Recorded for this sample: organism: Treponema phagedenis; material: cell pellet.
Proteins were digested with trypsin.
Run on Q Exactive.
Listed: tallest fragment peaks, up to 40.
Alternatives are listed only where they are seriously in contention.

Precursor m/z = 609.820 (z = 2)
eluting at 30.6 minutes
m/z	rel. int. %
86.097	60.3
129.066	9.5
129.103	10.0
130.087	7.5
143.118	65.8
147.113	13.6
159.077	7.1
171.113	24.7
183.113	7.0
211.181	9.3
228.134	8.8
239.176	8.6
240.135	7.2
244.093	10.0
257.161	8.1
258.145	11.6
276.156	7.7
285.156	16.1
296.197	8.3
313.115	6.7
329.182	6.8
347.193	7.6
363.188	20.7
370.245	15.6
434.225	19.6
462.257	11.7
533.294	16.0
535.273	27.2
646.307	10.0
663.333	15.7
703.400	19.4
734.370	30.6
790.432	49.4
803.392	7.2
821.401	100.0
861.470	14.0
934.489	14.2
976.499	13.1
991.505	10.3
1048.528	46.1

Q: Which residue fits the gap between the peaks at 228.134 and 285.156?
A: Subtraction gives 57.022, which matches the residue mass of glycine (G) (57.021).

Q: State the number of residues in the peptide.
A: 13 amino acid residues.

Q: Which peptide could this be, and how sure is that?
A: GLGGLSAQTSAEK
How sure: confident, 99%

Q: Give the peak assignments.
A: 86.097 [immonium L/I]; 129.103 [y(1)-H2O]; 130.087 [y(1)-NH3]; 143.118 [a(2)]; 147.113 [y(1)]; 159.077 [internal-SA]; 171.113 [b(2)]; 228.134 [b(3)]; 257.161 [a(4)]; 258.145 [y(2)-H2O]; 276.156 [y(2)]; 285.156 [b(4)]; 329.182 [y(3)-H2O]; 347.193 [y(3)]; 434.225 [y(4)]; 535.273 [y(5)]; 646.307 [y(6)-NH3]; 663.333 [y(6)]; 734.370 [y(7)]; 803.392 [y(8)-H2O]; 821.401 [y(8)]; 934.489 [y(9)]; 991.505 [y(10)]; 1048.528 [y(11)]
Apparently also in the isolation window: AGDDASGLAVSEK [z=2] - 129.066 [b(2)]; 244.093 [b(3)]; 363.188 [y(3)]; 462.257 [y(4)]; 533.294 [y(5)]; 703.400 [y(7)]; 790.432 [y(8)]; 861.470 [y(9)]; 976.499 [y(10)]